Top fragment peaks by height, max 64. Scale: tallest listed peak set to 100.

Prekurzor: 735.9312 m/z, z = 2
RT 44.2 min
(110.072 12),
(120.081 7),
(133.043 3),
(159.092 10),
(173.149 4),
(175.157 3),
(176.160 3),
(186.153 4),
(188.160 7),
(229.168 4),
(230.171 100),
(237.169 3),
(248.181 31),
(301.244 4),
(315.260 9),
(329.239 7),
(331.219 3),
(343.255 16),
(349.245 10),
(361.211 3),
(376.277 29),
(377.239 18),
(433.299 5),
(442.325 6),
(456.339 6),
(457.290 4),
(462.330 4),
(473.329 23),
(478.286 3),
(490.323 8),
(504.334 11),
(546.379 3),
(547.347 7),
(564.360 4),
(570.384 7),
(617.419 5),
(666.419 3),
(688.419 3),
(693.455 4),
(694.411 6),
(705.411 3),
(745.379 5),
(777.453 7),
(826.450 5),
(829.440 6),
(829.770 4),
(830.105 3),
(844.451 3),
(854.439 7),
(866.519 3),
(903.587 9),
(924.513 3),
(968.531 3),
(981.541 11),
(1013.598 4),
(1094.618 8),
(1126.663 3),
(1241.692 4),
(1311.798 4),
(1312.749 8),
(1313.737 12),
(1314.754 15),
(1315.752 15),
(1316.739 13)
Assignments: 120.081 = imm F; 133.043 = imm C(cam); 230.171 = cleaved tag; 349.245 = a1; 376.277 = y1; 377.239 = b1; 462.330 = a2; 490.323 = b2; 504.334 = y2; 547.347 = b3; 617.419 = y3; 666.419 = a4; 694.411 = b4; 777.453 = y4; 826.450 = a5; 854.439 = b5; 924.513 = y5; 981.541 = y6; 1094.618 = y7
Sequences that fit: {"(+229.16)-FIGFC(+57.02)IQK(+229.16)": "high"}
Modifications: a TMT 6/10/11-plex tag on the N-terminus, carbamidomethylation on C5 and a TMT 6/10/11-plex tag on K8; Theoretical neutral mass: 1469.8470 Da; Explained intensity: 45%; Protein's organism: Homo sapiens; Neutral mass: 1469.848 Da; Order taken from the database: none

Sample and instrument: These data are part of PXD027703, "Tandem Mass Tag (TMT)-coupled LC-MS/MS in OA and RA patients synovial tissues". The origin of the sample is Homo sapiens. Proteins were proteolysed with trypsin. Fragmentation: HCD; instrument: Q Exactive.